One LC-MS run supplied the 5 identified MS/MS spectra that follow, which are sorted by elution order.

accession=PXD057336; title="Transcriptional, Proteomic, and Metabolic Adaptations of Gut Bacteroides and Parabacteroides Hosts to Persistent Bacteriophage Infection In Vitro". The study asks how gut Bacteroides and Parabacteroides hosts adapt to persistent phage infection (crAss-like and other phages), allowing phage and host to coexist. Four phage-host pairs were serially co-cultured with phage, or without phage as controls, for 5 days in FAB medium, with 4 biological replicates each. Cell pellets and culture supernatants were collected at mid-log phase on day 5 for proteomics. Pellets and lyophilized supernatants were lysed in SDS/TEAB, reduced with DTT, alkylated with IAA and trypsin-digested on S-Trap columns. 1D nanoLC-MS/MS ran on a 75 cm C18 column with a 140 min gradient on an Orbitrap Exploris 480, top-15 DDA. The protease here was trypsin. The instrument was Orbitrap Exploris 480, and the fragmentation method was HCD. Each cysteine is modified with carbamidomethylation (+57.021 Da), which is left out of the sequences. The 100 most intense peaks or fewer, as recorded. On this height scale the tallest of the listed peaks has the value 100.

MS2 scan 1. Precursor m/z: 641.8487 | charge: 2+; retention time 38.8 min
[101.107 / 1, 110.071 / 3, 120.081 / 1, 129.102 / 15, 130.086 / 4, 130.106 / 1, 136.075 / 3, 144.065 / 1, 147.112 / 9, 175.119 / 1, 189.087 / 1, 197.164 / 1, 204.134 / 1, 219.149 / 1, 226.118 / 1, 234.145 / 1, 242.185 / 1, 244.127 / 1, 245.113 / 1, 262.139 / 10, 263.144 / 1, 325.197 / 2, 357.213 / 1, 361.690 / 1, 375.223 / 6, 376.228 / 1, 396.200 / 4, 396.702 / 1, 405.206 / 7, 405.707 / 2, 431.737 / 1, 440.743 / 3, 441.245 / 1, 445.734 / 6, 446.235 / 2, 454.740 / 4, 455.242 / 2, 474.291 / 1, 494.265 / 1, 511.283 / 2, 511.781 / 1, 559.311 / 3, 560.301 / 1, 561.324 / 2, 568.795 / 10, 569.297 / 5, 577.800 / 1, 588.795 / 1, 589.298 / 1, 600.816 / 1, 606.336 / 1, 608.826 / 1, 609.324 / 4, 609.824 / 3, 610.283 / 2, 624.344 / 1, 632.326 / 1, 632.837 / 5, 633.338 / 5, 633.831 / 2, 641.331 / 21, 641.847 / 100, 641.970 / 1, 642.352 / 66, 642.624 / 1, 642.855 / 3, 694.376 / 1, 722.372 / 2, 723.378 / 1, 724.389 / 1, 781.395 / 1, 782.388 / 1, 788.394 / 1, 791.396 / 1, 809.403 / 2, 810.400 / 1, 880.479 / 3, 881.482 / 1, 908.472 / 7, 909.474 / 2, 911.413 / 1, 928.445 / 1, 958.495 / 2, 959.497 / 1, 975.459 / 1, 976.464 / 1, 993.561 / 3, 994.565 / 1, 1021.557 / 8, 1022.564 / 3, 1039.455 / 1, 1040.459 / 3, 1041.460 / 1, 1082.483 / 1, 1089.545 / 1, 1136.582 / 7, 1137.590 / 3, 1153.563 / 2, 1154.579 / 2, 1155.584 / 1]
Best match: APRPHYSVLDK (confidence 99%)
Mods: none; Backbone bonds with an ion: 8 of 10; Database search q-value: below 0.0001; Observed mass: 1281.683 Da; Stretches of unproven order: P2-R3, P4-H5
Ion assignments:
- p(2+), 641.847
- p(2+) M+1, 642.352
- y(1)-H2O, 129.102
- b(10)(2+), 568.795
- y(2), 262.139
- y(1), 147.112
- b(9), 1021.557
- b(10), 1136.582
- b(8), 908.472
- b(7)(2+), 405.206
- b(8)-H2O(2+), 445.734
- y(3), 375.223
- b(10)(2+) M+1, 569.297
- p-NH3(2+), 633.338
- p-H2O(2+), 632.837
- b(8)(2+), 454.740
- b(7)-H2O(2+), 396.200
- y(1)-NH3, 130.086
- b(10) M+1, 1137.590
- b(9) M+1, 1022.564
- p(2+) M+2, 642.855
- a(8), 880.479
- immonium H, 110.071
- a(9), 993.561
- immonium Y, 136.075
- b(5), 559.311
- b(8) M+1, 909.474
- y(8), 958.495
- b(6), 722.372
- b(3), 325.197
- b(9)(2+), 511.283
- b(8)-H2O(2+) M+1, 446.235
- b(7), 809.403
- y(5), 561.324
- b(8)(2+) M+1, 455.242
- b(7)(2+) M+1, 405.707
- b(6)(2+), 361.690
- y(1)-H2O M+1, 130.106
- y(6), 724.389
- a(9) M+1, 994.565
- y(4), 474.291
- b(9)(2+) M+1, 511.781
- y(2)-H2O, 244.127
- a(8) M+1, 881.482
- b(7)-H2O(2+) M+1, 396.702
- y(10)(2+), 606.336
- a(6), 694.376
- immonium K, 101.107
- y(8) M+1, 959.497
- b(6) M+1, 723.378
- y(2) M+1, 263.144
- b(7) M+1, 810.400
- y(3)-H2O, 357.213
- y(3) M+1, 376.228
- b(7)-H2O, 791.396
- y(2)-NH3, 245.113

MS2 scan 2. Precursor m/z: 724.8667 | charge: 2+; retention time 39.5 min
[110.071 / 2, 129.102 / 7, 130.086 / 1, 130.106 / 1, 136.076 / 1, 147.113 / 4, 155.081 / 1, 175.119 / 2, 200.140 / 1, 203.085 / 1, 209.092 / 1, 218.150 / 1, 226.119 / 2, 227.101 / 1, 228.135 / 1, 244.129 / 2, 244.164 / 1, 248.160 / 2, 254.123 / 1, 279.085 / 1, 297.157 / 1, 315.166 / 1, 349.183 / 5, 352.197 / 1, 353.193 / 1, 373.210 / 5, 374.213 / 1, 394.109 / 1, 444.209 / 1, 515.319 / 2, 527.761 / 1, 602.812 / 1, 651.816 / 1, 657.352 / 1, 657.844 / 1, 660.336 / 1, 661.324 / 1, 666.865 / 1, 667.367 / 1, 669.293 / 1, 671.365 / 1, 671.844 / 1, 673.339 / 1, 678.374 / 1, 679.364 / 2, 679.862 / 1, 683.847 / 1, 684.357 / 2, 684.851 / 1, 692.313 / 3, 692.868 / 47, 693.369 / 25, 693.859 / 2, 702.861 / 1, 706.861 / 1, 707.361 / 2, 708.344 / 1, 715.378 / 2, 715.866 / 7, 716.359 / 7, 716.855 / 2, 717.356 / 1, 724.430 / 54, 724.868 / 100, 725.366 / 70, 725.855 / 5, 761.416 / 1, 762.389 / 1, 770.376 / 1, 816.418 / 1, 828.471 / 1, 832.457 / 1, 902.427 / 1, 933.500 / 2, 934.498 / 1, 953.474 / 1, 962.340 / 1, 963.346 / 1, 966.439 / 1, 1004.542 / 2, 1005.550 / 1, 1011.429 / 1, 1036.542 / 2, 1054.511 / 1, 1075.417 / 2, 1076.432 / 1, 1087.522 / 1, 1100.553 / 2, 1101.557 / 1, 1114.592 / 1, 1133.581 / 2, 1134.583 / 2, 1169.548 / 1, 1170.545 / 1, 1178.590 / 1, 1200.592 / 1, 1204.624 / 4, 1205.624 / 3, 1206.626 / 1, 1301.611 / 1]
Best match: NRVIGM[Oxidation]GGALDSSR (confidence 99%)
Mods: oxidation on M6; Backbone bonds with an ion: 5 of 13; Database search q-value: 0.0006; Observed mass: 1447.719 Da; Stretches of unproven order: N1-R2, V3-I4, G5-M6, G7-D11
Ion assignments:
- p(2+), 724.868
- p(2+) M+1, 725.366
- p-CH4SO(2+), 692.868
- p-CH4SO(2+) M+1, 693.369
- p-H2O(2+), 715.866
- p-NH3(2+), 716.359
- y(3), 349.183
- b(11), 1100.553
- p-NH3(2+) M+1, 716.855
- y(1), 175.119
- b(11) M+1, 1101.557
- p-NH3(2+) M+2, 717.356
- b(3)-NH3, 353.193
- y(10), 966.439
- b(2)-NH3, 254.123
- y(12), 1178.590
- y(12)-CH4SO, 1114.592
- y(8), 762.389

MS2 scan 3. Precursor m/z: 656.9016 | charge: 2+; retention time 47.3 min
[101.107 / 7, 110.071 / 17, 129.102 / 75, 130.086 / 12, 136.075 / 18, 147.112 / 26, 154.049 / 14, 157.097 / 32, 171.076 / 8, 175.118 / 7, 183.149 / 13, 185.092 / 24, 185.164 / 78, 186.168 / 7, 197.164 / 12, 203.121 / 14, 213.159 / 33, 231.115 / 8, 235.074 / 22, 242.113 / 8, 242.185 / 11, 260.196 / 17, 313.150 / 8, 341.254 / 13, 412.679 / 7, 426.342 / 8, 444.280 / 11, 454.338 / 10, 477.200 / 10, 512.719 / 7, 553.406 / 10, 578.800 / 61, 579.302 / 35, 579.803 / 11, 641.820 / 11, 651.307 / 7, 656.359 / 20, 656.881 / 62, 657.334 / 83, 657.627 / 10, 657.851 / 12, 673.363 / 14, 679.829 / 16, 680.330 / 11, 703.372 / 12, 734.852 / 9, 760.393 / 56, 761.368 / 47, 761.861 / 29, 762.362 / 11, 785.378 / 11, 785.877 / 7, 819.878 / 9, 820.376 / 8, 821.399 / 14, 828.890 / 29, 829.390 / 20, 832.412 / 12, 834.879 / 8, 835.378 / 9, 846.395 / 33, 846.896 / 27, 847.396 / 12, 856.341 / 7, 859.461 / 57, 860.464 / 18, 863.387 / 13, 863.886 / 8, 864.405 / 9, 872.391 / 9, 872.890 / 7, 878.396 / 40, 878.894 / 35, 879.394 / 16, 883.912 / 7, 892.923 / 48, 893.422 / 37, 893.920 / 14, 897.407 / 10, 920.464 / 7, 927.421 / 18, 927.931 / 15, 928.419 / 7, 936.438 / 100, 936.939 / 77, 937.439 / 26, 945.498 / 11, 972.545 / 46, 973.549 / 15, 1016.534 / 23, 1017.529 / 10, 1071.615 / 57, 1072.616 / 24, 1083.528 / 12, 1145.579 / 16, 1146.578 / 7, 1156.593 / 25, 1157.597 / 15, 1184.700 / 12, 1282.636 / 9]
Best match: KIVIVSSSPQVR (confidence 99%)
Mods: none; Backbone bonds with an ion: 7 of 11; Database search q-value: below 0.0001; Observed mass: 1311.789 Da; Stretches of unproven order: S7-V11
Ion assignments:
- y(8), 859.461
- y(10), 1071.615
- y(7), 760.393
- y(9), 972.545
- y(10) M+1, 1072.616
- y(8) M+1, 860.464
- y(9) M+1, 973.549
- y(6), 673.363
- b(3), 341.254
- y(11), 1184.700
- b(2), 242.185
- b(4), 454.338
- b(5), 553.406
- a(4), 426.342
- SPQ internal, 313.150
- y(1), 175.118
- a(1), 101.107

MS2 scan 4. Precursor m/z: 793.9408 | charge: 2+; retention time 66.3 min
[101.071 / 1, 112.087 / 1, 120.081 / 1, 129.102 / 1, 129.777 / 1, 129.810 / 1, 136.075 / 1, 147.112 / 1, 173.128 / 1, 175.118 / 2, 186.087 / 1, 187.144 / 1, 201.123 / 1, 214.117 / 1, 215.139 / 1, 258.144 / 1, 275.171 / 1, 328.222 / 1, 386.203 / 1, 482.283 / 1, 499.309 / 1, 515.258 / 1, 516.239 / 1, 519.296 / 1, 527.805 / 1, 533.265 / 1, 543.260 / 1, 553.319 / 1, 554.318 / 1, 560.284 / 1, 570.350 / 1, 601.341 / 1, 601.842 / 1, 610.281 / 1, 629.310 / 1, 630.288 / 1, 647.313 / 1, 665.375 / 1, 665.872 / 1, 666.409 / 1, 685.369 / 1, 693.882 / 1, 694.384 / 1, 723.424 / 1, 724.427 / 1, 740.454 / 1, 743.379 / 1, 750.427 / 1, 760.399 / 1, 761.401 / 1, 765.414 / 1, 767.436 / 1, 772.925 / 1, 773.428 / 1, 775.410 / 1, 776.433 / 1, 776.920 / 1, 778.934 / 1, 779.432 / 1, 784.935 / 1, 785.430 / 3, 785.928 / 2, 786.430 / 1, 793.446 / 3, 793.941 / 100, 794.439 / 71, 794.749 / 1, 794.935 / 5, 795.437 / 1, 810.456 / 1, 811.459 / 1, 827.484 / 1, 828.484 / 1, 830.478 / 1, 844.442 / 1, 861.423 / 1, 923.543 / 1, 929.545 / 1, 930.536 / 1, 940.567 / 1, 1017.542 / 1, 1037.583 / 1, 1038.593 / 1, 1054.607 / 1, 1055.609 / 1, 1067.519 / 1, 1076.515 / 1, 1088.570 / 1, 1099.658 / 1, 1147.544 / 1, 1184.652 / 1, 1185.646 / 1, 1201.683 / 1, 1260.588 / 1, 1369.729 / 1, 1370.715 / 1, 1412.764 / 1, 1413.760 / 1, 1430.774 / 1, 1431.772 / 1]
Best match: SIGQFNLSGIAPARR (confidence 99%)
Mods: none; Backbone bonds with an ion: 11 of 14; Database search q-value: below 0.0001; Observed mass: 1585.867 Da; Stretches of unproven order: G9-I10, P12-R14
Ion assignments:
- p(2+), 793.941
- p(2+) M+1, 794.439
- p(2+) M+2, 794.935
- p-NH3(2+), 785.430
- y(1), 175.118
- p-NH3(2+) M+1, 785.928
- p-H2O(2+), 784.935
- y(8)-NH3, 810.456
- a(2), 173.128
- y(13)(2+), 693.882
- b(14), 1412.764
- y(4)-NH3, 482.283
- y(5)-NH3, 553.319
- b(2), 201.123
- y(10)-NH3, 1037.583
- y(11)-NH3, 1184.652
- y(13)(2+) M+1, 694.384
- y(8), 827.484
- y(7)-NH3, 723.424
- b(14) M+1, 1413.760
- y(4), 499.309
- y(13)-NH3, 1369.729
- y(10), 1054.607
- y(9)-NH3, 923.543
- b(4), 386.203
- immonium R-NH3, 112.087
- y(8)-NH3 M+1, 811.459
- y(11), 1201.683
- GQ internal, 186.087
- y(7), 740.454
- immonium Q, 101.071
- y(9), 940.567
- b(7), 760.399
- y(11)(2+), 601.341
- y(12)(2+), 665.375
- y(5), 570.350
- p-NH3(2+) M+2, 786.430
- b(6)-NH3, 630.288
- y(11)-NH3 M+1, 1185.646
- y(10)-NH3 M+1, 1038.593
- b(7) M+1, 761.401
- y(8) M+1, 828.484
- y(13)-NH3(2+), 685.369
- y(10)(2+), 527.805
- b(6), 647.313
- y(5)-NH3 M+1, 554.318
- b(5)-H2O, 515.258
- p(2+) M+3, 795.437
- b(5)-NH3, 516.239
- b(3), 258.144
- y(14)(2+), 750.427
- b(11), 1088.570
- b(10), 1017.542
- immonium F, 120.081
- b(7)-NH3, 743.379
- y(7)-NH3 M+1, 724.427
- b(5), 533.265
- b(6)-H2O, 629.310
- y(6)-NH3, 666.409
- y(12)(2+) M+1, 665.872
- y(10)-NH3(2+), 519.296
- y(11)(2+) M+1, 601.842
- y(10) M+1, 1055.609

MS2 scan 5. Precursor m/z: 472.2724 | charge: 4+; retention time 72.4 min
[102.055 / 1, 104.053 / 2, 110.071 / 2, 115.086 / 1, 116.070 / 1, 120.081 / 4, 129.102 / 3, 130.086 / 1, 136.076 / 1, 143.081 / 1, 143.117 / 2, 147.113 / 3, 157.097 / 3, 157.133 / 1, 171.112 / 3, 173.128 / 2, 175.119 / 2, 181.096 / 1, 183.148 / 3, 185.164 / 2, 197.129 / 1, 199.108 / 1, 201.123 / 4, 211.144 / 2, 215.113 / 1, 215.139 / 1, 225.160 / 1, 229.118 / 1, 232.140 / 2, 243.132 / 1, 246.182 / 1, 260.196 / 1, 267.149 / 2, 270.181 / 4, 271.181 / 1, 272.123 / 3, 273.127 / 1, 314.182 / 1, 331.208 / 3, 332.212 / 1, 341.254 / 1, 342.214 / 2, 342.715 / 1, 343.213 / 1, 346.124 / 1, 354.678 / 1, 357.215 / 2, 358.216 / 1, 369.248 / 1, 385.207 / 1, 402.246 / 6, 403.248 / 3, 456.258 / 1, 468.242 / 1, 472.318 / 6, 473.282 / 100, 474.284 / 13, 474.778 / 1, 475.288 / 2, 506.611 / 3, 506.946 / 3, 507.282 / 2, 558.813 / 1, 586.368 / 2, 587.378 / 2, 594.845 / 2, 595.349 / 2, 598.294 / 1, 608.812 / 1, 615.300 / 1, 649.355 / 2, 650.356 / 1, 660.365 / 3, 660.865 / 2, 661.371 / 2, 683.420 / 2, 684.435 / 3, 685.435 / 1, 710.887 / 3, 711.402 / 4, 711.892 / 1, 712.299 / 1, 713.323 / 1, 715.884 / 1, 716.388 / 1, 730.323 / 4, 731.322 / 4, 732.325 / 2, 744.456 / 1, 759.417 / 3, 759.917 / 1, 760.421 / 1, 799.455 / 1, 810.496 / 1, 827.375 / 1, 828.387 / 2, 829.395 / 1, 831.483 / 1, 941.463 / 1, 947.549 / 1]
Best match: VGLVPTMGALHVGHASLVK (confidence 99%)
Mods: none; Backbone bonds with an ion: 11 of 18; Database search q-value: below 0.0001; Observed mass: 1885.060 Da; Stretches of unproven order: V1-G2, G8-L10, G13-L17
Ion assignments:
- b(3), 270.181
- y(7), 711.402
- y(15)(3+), 506.611
- y(15)(3+) M+1, 506.946
- a(2), 129.102
- y(13)(2+), 660.365
- b(2), 157.097
- y(1), 147.113
- y(14)(2+), 710.887
- y(15)(2+), 759.417
- y(12)(2+), 594.845
- y(13)(2+) M+1, 660.865
- immonium M, 104.053
- y(15)(3+) M+2, 507.282
- immonium H, 110.071
- y(12)(2+) M+1, 595.349
- y(13)(2+) M+2, 661.371
- y(1)-NH3, 130.086
- y(15)(2+) M+1, 759.917
- y(15)(2+) M+2, 760.421
- y(3)-H2O, 341.254
- y(4)-NH3(2+), 215.139
- y(9), 947.549
- b(4), 369.248
- y(8), 810.496
- y(2), 246.182
Looks chimeric with: VGDITEDPIAAVGR [z=3] - y(1) 175.119, y(2) 232.140, b(3) 272.123, y(3) 331.208, b(4) 385.207, y(4) 402.246, y(5) 473.282, y(6) 586.368, b(6) 615.300, y(7) 683.420, b(7) 730.323, b(8) 827.375